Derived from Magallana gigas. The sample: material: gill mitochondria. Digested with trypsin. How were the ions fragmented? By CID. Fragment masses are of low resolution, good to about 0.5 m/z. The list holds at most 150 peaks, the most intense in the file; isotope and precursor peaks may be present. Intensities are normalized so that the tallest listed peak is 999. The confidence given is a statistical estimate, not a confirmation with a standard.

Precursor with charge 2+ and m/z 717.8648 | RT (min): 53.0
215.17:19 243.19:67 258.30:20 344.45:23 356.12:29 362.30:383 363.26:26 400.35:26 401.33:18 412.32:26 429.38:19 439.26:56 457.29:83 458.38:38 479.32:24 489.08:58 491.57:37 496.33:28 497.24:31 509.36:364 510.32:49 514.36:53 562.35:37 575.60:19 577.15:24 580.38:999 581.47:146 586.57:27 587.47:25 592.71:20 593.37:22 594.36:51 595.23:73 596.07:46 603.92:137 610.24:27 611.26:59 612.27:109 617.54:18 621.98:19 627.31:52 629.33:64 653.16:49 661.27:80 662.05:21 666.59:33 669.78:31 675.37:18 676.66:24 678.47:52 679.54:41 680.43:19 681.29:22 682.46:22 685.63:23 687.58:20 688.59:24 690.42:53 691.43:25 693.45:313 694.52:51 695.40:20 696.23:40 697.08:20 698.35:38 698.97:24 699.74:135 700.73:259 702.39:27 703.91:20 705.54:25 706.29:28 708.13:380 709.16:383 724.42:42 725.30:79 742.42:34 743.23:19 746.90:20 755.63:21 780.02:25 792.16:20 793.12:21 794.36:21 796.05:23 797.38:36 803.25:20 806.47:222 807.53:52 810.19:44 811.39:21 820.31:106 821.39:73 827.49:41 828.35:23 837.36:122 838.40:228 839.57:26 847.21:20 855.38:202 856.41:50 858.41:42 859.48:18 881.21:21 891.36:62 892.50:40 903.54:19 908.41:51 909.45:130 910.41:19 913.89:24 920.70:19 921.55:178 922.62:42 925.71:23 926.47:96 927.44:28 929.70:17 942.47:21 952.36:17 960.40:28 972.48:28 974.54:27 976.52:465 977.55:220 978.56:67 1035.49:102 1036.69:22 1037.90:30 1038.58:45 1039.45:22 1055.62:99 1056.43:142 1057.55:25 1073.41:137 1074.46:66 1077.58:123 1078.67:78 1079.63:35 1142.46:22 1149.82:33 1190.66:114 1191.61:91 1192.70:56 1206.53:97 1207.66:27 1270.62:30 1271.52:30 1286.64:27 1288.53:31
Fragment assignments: 362.30: y3, 363.26: y3 isotope, 496.33: b5-18, 497.24: b5-17, 509.36: y4, 510.32: y4 isotope, 514.36: b5, 562.35: y5-18, 580.38: y5, 581.47: y5 isotope, 603.92: y11^2+, 611.26: b6-18, 612.27: b6-17, 629.33: b6, 693.45: y6, 694.52: y6 isotope, 709.16: precursor-18^2+, 724.42: b7-18, 742.42: b7, 743.23: b7 isotope, 806.47: y7, 807.53: y7 isotope, 837.36: b8-18, 838.40: b8-17, 839.57: b8-17 isotope, 855.38: b8, 856.41: b8 isotope, 903.54: y8-18, 909.45: b9-17, 910.41: b9-17 isotope, 921.55: y8, 922.62: y8 isotope, 926.47: b9, 927.44: b9 isotope, 1035.49: y9, 1036.69: y9 isotope, 1055.62: b10-18, 1206.53: y11, 1207.66: y11 isotope, 1270.62: b12-18
Top candidate: LDGNNDLIAFSQK (very high)
PTMs: none | Error: -0.0 ppm | Intensity explained: 48% | Cleavages seen: 8 of 12 | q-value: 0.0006 | Neutral mass: 1433.715 Da | Order not fixed by the main ion series: L1-D2, G3-N4, S11-K13